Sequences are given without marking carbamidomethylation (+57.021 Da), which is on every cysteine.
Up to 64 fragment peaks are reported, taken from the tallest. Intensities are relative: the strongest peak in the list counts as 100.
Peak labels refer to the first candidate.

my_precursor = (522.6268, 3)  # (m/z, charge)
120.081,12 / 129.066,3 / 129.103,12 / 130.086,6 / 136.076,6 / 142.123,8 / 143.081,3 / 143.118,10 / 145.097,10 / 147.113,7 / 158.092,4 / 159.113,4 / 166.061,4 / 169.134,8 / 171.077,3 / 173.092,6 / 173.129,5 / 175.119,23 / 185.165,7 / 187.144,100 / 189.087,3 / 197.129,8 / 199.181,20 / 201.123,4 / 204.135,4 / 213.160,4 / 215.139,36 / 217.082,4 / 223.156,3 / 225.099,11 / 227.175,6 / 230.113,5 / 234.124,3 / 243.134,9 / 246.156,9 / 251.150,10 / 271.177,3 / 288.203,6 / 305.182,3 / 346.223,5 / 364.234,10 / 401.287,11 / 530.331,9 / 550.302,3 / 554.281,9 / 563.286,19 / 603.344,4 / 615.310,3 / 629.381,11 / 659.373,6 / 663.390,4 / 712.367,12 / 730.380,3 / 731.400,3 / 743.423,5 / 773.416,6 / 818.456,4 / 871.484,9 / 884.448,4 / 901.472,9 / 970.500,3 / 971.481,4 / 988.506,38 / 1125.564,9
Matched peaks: 158.092 [y1-NH3] | 175.119 [y1] | 187.144 [a2] | 197.129 [b2-H2O] | 199.181 [int. LI-CO] | 215.139 [b2] | 223.156 [int. IH-CO] | 225.099 [int. HS] | 227.175 [int. LI] | 243.134 [int. EI] | 251.150 [int. IH] | 271.177 [y2-NH3] | 288.203 [y2] | 364.234 [int. IIH] | 401.287 [y3] | 530.331 [y4] | 554.281 [y9-H2O++] | 563.286 [y9++] | 659.373 [y5] | 773.416 [y6] | 884.448 [y7-NH3] | 901.472 [y7] | 970.500 [y8-H2O] | 971.481 [y8-NH3] | 988.506 [y8] | 1125.564 [y9]
Ranked matches:
* TLIIHSQNEEIIR | very strong, 99%
Mods: none | Formula: C68H116N20O22 | Precursor error: +0.8 ppm | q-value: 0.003 | Specificity: one end was not made by the enzyme | Residues whose order the peaks leave open: T1-L2

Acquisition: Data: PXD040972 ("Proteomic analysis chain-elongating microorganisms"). Sample conditions: organism: Clostridium kluyveri-dominated enrichment culture; material: cell pellet; medium: mineral medium. Enzyme: trypsin. Tandem mass spectra were obtained on Q Exactive by means of HCD fragmentation.